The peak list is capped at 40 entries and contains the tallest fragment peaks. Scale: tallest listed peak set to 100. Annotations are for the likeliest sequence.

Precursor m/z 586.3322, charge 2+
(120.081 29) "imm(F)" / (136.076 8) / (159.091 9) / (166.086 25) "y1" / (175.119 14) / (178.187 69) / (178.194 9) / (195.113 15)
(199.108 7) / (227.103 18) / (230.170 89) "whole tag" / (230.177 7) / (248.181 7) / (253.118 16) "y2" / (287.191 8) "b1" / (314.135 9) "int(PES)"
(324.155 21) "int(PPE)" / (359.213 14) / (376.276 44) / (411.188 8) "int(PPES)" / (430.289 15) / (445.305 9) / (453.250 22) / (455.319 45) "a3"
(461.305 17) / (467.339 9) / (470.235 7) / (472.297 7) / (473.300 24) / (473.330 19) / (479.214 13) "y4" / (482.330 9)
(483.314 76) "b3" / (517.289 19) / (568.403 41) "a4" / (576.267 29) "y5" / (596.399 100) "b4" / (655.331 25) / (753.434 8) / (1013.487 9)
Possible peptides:
1) [TMT6plex]-GPVLPPESF, probability 0.99
PTMs: a TMT 6/10/11-plex tag on the N-terminus
Formula: C53[13C]4H87N10[15N]O15
Monoisotopic mass: 1170.6488 Da
Matched intensity: 55%
Backbone bonds with an ion: 6 of 8
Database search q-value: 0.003
From protein: Procollagen C-endopeptidase enhancer 1 (PCOLCE, Q15113)
Taxon: Homo sapiens
Measured neutral mass: 1170.650 Da
Specificity: one end was not made by the enzyme

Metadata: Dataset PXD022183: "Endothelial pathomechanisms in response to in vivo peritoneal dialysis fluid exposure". Species of origin: Homo sapiens. Peptides were generated by digestion with trypsin. The fragmentation method was HCD, and the measurements were made on Q Exactive.